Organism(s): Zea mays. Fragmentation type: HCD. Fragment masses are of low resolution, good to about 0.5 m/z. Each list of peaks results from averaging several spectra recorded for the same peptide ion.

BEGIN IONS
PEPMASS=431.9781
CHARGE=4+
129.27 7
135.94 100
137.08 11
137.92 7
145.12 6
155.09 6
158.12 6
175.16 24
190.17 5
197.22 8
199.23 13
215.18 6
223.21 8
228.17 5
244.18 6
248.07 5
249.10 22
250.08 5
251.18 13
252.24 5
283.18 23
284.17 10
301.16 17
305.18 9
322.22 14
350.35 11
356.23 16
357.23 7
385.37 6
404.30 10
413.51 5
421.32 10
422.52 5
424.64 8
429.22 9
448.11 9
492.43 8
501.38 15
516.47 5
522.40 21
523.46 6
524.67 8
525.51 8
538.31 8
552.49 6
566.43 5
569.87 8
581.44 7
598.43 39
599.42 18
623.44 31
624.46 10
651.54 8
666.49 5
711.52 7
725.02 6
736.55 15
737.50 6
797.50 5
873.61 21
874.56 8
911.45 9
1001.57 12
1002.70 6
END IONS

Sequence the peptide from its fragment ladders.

Neutral mass 1723.883 Da (precursor m/z 431.9781, 4+).

In the y series, reading runs from the C-terminus and begins at water plus a proton (19.018):
y1 175.16: +156.14 = R
y2 322.22: +147.06 = F
y3 421.32: +99.10 = V
y4 522.40: +101.08 = T
y5 623.44: +101.04 = T
y6 736.55: +113.11 = L/I
y7 873.61: +137.06 = H
y8 1001.57: +127.96 = K/Q
What is left from the last y ion to MH+: 723.32 = a stretch of undetermined residues

That gives [723.32 Da](K/Q)HLTTVFR; these steps do not settle the rest. Leu and Ile weigh the same, so both are written L.

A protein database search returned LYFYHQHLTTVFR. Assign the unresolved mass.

723.32: LYFYH, 723.338 by calculation
Total: 1723.883 Da calculated, 1723.883 Da from the precursor.

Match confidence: near certain, 99%
Peaks accounted for:
y1 175.16
y2 322.22
y3 421.32
y4 522.40
y5 623.44
y6 736.55
y7 873.61
y8 1001.57
y8++ 501.38
y9++ 569.87
y10++ 651.54
y11++ 725.02
y1-NH3 158.12
y2-NH3 305.18
y3-NH3 404.30
y8-H2O++ 492.43
y12-H2O++ 797.50
imm(Y) 135.94
y4 isotope 523.46
y5 isotope 624.46
y6 isotope 737.50
y7 isotope 874.56
y8 isotope 1002.70